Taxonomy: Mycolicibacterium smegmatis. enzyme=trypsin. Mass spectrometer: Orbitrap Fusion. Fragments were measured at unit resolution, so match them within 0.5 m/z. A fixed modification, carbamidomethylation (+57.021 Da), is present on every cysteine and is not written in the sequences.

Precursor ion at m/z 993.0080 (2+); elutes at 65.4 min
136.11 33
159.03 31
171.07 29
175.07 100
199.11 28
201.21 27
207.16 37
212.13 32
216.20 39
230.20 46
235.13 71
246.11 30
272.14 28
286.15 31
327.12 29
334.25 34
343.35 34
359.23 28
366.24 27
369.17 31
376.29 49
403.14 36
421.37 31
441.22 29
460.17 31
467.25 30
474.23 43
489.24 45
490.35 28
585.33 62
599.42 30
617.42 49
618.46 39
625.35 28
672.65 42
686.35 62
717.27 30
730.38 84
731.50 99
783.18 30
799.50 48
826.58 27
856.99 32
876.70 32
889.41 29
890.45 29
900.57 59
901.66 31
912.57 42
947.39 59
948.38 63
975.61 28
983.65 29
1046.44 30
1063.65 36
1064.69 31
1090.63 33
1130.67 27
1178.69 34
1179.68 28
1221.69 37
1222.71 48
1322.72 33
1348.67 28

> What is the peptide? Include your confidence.
SFVSLEGSEHLLTGPGQAR (confidence 0.99)

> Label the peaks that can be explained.
y1 (175.07), b2 (235.13), y7 (686.35), y6 (585.33), y8 (799.50), y9 (912.57), a2 (207.16), b3 (334.25), y11 (1178.69), y13 (1322.72), b4 (421.37), y15(2+) (783.18), y2 (246.11), y11 iso1 (1179.68), y16(2+) (826.58)